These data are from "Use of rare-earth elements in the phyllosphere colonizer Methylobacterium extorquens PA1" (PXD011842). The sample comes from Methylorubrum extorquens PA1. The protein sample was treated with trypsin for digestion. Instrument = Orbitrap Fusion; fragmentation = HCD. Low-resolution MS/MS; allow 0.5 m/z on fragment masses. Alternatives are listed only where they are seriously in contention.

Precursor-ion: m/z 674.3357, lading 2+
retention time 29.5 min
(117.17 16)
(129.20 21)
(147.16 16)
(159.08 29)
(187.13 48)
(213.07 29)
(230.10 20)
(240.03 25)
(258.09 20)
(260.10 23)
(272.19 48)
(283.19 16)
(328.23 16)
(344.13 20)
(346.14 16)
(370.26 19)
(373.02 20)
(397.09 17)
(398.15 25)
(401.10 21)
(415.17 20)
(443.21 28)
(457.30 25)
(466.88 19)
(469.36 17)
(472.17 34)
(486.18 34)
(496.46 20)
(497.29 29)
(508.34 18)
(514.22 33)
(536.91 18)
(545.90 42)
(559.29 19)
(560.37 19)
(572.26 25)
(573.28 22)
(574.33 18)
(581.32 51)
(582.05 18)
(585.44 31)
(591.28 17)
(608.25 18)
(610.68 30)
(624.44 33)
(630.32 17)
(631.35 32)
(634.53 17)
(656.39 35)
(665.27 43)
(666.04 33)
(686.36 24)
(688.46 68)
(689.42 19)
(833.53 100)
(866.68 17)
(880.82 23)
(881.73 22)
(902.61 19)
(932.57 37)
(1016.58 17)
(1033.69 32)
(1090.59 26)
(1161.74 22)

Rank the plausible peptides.
1. DAAGTVFNDGKPR, almost certain

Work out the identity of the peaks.
159.08: a2 | 187.13: b2 | 230.10: a3 | 258.09: b3 | 272.19: y2 | 398.15: b5-18 | 457.30: y4 | 466.88: y8^2 | 497.29: b6-18 | 545.90: y10^2 | 572.26: y5 | 581.32: y11^2 | 665.27: precursor-18^2 | 686.36: y6 | 833.53: y7 | 932.57: y8 | 1016.58: y9-17 | 1033.69: y9 | 1090.59: y10 | 1161.74: y11

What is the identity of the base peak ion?
The m/z 833.53 peak is y7, meaning the last 7 residues (FNDGKPR), charge 1+.

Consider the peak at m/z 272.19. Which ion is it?
What appears at m/z 272.19 is y2, namely the last 2 residues (PR), charge 1+.

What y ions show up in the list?
y2, y4, y5, y6, y7, y8, y9, y10 and y11.

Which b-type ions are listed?
b2 and b3.